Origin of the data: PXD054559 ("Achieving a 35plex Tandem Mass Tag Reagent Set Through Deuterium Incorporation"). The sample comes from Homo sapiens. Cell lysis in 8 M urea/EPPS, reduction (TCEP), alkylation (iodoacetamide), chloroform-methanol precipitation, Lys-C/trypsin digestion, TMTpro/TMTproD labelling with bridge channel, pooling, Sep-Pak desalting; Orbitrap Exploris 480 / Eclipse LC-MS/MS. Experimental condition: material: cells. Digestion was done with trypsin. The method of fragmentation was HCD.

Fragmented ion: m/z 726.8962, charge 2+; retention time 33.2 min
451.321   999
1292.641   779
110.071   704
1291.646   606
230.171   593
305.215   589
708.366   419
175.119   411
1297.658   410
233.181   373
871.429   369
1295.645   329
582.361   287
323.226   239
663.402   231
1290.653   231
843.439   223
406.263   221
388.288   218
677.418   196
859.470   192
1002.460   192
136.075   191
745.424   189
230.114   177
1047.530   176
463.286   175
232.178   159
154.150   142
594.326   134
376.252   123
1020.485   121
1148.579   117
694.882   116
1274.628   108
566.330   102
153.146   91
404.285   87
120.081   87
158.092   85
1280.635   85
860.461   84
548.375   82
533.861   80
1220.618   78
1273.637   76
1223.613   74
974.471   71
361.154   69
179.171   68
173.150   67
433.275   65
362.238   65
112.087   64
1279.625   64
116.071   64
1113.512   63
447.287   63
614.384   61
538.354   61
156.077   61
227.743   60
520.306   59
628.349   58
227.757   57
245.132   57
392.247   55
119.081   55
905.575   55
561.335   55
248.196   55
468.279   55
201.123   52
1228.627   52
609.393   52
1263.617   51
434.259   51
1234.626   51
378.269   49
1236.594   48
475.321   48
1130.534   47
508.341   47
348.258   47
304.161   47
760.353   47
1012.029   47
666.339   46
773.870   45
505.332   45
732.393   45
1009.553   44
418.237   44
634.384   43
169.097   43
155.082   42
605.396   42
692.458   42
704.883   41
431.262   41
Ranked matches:
1. (+304.21)-TGMNYMK(+304.21) [secure]
Molecular formula: C51[13C]14H107N11[15N]4O17S2
Calculated monoisotopic mass: 1451.7762 Da
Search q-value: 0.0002
Protein match: Cohesin subunit SA-1 (STAG1, Q8WVM7)
Taxon: Homo sapiens
Precursor neutral mass: 1451.778 Da
Residues whose order the peaks leave open: none
Marked peaks:
136.075 imm(Y)
305.215 intact tag
378.269 a1
406.263 b1
451.321 y1
463.286 b2
566.330 a3
582.361 y2
594.326 b3
708.366 b4
745.424 y3
843.439 a5
859.470 y4
871.429 b5
974.471 a6
1002.460 b6
1047.530 y6